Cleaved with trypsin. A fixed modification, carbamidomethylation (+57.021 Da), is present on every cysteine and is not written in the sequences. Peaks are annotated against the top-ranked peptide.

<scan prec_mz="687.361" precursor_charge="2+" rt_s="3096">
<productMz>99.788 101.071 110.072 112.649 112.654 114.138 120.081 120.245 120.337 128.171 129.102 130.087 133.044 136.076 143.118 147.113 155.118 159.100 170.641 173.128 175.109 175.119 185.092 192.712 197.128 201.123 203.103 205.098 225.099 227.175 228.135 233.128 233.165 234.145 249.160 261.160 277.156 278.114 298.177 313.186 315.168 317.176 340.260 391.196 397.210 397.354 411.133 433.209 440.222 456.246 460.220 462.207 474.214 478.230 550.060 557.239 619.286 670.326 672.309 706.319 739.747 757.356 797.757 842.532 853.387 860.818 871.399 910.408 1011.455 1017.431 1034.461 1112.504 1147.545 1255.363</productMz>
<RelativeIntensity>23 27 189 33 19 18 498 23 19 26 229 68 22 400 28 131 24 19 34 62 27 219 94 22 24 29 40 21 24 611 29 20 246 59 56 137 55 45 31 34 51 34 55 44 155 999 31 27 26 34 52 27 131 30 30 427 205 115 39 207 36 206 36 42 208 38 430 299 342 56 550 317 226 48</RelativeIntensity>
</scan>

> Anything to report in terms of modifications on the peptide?
No reportable modification.

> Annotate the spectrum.
y(1)	147.113
y(2)	234.145
y(3)	397.210
y(4)	557.239
y(5)	670.326
y(6)	757.356
y(7)	871.399
y(8)	1034.461
y(9)	1147.545
b(2)	227.175
b(3)	340.260
y(1)-H2O	129.102
y(1)-NH3	130.087
y(7)-H2O	853.387
y(8)-NH3	1017.431
internal NSI	315.168
internal CYS	411.133
internal IYNS	478.230
Imm-C(cam)	133.044
Imm-Y	136.076

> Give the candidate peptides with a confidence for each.
1) LLIYNSICYSK 99%
Likely also present: IFTTGFSPMSER (2+, m/z 686.83): y(1) 175.119, b(2) 261.160, y(3) 391.196, y(5) 619.286, y(6) 706.319, y(8) 910.408, y(9) 1011.455, y(10) 1112.504